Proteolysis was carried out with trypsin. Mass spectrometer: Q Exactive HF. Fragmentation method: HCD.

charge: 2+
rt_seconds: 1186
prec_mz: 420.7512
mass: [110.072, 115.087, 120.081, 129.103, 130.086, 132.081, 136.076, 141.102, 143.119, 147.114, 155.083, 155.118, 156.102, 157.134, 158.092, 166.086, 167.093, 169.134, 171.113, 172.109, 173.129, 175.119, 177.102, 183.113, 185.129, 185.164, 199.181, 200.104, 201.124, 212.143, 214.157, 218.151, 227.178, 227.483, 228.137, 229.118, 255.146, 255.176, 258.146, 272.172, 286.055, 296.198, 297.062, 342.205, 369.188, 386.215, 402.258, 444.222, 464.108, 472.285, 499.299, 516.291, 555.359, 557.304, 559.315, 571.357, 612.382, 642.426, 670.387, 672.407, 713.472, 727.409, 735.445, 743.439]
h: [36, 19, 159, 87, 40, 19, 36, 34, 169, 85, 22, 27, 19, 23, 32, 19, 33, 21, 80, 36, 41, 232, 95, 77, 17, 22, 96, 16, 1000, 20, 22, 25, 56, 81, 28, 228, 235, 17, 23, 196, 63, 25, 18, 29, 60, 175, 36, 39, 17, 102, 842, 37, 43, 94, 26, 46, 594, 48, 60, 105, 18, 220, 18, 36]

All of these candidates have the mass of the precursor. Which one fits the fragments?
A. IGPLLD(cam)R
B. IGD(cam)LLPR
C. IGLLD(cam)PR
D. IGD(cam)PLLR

C = IGLLD(cam)PR.

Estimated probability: 90%
Interpreted peaks: y1 175.12; y2 272.17; y3 444.22; y4 557.30; y5 670.39; y6 727.41; b2 171.11; y1-NH3 158.09; y2-NH3 255.15; a2 143.12
Likely also present: DLILNPR, 2+, precursor 420.75. Ions: b2 229.12; b3 342.21; y3 386.22; y4 499.30; y5 612.38